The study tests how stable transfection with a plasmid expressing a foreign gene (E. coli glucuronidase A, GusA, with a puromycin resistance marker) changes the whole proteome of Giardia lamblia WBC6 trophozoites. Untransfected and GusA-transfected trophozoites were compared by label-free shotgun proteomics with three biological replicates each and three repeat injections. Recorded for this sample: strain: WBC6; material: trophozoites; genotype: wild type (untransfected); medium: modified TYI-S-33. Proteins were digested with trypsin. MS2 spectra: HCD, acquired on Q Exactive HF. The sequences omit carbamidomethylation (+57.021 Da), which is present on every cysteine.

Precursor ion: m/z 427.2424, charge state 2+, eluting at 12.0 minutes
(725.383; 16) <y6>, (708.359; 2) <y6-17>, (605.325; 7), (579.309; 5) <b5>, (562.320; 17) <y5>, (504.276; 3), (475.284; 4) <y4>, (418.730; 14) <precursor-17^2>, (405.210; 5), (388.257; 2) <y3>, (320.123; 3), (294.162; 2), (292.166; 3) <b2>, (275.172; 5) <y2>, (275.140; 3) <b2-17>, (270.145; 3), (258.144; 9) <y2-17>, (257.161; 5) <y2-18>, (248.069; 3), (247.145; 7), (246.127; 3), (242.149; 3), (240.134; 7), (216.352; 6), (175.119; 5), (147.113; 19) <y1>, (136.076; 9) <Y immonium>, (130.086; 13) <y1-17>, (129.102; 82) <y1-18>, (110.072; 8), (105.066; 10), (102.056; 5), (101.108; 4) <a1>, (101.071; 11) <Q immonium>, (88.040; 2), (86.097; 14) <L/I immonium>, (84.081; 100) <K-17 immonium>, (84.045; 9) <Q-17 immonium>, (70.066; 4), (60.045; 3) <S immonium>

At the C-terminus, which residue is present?
Lysine, written K.

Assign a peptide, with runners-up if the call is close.
KYSSLQK
Assignment confidence: near certain
Next best: none in contention